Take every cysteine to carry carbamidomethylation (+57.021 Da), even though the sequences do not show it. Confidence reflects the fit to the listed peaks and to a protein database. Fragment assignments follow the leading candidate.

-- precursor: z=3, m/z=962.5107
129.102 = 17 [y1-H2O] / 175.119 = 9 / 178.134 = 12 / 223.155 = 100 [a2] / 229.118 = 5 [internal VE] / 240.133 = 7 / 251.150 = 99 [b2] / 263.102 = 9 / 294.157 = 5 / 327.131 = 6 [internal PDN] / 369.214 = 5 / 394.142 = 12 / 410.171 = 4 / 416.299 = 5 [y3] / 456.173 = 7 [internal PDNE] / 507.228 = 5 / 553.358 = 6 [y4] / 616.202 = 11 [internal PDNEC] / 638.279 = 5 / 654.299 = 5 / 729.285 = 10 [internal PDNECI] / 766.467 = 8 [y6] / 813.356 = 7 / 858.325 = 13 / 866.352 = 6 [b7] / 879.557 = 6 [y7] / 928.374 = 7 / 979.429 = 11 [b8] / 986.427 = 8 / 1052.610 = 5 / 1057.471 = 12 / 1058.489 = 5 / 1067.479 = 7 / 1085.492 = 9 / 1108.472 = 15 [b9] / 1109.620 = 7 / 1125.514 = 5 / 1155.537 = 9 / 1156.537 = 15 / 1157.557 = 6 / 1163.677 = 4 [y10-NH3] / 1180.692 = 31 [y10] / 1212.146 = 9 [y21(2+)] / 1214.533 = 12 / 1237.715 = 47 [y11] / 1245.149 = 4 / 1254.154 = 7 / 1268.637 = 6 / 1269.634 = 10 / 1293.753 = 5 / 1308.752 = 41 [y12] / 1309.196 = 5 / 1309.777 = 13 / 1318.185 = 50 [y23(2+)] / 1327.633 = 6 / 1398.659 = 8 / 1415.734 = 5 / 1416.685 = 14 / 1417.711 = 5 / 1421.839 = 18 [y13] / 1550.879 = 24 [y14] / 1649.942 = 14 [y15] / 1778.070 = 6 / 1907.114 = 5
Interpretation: HLPDNECIEKVEIAGPGFINVHLRK (0.99)
Mods: only the fixed ones | Molecular formula: C128H205N37O37S | Precursor error: +2.9 ppm | Backbone bonds with an ion: 15 of 24 | Organism: Homo sapiens | Observed mass: 2884.510 Da | Order not fixed by the main ion series: H1-L2, P3-D4, N5-C7, P16-F18, N20-V21, L23-K25

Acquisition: The specimen is from Homo sapiens. Digestion protease: trypsin. Fragmentation type: HCD.